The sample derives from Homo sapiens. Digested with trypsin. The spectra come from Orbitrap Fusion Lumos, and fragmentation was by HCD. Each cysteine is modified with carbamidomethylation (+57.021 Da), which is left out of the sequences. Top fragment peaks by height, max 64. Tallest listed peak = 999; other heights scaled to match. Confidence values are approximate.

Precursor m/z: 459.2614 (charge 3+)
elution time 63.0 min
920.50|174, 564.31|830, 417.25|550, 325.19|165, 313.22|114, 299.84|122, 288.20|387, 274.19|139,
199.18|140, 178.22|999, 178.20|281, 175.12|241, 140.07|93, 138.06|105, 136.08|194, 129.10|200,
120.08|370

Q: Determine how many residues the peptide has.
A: The peptide has 10 residues.

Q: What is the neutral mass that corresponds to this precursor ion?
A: Applying (m/z − 1.00728) × 3 yields 1374.762 Da.

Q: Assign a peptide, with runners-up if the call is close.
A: QTIINK[+114.0429]FELR
Chance of being right: 99%

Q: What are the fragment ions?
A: {"564.31": "y4", "417.25": "y3", "288.20": "y2", "120.08": "F immonium", "175.12": "y1", "920.50": "y6", "325.19": "b3-H2O"}

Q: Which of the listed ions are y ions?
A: y1, y2, y3, y4 and y6.